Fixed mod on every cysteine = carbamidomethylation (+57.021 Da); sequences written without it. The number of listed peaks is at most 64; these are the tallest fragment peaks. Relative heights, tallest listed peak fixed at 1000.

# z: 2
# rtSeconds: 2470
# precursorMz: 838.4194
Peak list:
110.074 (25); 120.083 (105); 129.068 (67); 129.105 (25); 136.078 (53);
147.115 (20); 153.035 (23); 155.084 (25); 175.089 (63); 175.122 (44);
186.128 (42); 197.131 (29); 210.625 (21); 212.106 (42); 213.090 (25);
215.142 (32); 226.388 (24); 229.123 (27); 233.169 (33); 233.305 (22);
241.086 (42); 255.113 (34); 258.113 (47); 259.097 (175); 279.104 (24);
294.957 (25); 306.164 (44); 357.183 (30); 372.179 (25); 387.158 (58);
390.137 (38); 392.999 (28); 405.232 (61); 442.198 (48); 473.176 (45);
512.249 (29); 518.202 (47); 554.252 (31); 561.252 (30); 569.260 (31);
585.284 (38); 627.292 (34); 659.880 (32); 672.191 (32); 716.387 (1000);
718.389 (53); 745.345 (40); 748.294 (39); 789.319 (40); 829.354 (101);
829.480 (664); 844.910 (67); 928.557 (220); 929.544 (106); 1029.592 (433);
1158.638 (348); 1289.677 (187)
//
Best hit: KEQ(deam)MEKALREQER (weak); KEQMEKALREQER as its M+1 isotope (very weak)
The 1 Da shift has two readings: isotope or deamidation.
Precursor neutral mass: 1674.824 Da
Matched peaks, taking the likeliest candidate: 175.122 y1, 387.158 EQE internal, 390.137 EQ(deam)M internal, 1029.592 y8, 1158.638 y9, 1289.677 y10

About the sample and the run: Source species: Homo sapiens. Fragmentation technique: HCD.